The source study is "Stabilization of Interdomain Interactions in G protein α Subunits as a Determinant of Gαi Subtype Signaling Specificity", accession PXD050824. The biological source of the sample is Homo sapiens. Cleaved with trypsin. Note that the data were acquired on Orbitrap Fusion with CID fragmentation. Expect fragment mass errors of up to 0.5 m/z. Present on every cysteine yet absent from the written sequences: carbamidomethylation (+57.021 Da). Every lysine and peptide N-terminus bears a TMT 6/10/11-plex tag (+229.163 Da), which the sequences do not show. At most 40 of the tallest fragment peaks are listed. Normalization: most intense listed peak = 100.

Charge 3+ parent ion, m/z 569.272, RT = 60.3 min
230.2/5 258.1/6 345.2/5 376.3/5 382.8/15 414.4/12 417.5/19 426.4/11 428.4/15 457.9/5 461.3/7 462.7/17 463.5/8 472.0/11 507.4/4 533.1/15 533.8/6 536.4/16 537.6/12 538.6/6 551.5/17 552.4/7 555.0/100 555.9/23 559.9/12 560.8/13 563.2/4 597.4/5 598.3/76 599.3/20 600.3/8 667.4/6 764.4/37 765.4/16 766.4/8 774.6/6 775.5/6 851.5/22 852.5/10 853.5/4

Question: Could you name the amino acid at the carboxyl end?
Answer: K, lysine.

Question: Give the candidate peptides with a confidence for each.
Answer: ACHPCSPMCK, probability 99%

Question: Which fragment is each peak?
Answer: y1 at 376.3, y4^2+ at 382.8, y5-18^2+ at 417.5, y5^2+ at 426.4, b5^2+ at 428.4, b2 at 461.3, b6-18^2+ at 462.7, b6^2+ at 472.0, y2 at 536.4, y7^2+ at 555.0, b3 at 598.3, b3 13C at 599.3, y3 at 667.4, y4 at 764.4, y4 13C at 765.4, y5 at 851.5, y5 13C at 852.5

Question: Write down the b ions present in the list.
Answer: b2, b3, b5 and b6.